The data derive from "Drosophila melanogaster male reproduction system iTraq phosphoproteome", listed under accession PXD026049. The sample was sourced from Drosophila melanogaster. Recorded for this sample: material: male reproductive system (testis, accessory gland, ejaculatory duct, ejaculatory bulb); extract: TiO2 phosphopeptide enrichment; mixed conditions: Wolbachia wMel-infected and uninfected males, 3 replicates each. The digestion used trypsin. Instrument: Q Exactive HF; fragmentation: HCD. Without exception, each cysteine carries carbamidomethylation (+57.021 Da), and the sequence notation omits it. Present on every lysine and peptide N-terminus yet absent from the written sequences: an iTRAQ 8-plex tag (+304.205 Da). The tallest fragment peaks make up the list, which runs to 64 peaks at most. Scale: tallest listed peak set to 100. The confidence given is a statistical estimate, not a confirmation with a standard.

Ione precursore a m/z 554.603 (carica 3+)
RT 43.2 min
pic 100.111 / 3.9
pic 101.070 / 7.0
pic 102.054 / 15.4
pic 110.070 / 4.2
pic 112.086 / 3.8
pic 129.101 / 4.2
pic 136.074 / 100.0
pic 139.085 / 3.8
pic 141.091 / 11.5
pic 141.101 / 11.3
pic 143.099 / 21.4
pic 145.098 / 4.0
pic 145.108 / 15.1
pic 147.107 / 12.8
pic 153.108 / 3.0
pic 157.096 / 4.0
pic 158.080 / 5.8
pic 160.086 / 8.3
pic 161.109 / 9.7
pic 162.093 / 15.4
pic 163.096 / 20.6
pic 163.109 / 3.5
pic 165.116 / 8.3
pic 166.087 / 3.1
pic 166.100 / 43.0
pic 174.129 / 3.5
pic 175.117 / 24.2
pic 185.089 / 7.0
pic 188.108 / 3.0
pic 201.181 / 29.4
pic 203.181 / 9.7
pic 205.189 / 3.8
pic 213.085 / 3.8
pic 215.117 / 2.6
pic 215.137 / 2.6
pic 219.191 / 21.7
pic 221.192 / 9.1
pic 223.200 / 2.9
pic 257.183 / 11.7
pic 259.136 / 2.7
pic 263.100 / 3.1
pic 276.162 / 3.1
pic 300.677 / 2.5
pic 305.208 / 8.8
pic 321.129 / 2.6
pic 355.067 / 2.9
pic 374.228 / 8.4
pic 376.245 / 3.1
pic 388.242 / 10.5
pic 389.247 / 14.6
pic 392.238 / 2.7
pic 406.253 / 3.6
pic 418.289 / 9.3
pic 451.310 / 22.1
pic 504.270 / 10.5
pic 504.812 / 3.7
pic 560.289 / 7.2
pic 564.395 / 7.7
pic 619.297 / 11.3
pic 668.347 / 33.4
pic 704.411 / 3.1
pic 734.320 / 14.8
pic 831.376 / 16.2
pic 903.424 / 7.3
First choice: TFDYPDDDITR
Posterior probability: 99%
Monoisotopic mass: 1660.7887 Da; Cleavages seen: 9 of 10; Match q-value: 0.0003; From protein: Odorant-binding protein 44a, isoform A (Obp44a, Q7K084); Protein positions: 52-62; Residues the ladder does not order: F2-D3
Fragment annotation: 136.074 -> imm. Y | 668.347 -> b3 | 175.117 -> y1 | 831.376 -> y7 | 734.320 -> y6 | 389.247 -> y3 | 619.297 -> y5 | 504.270 -> y4 | 305.208 -> cleaved tag | 112.086 -> imm. R-17 | 406.253 -> b1 | 276.162 -> y2 | 259.136 -> y2-17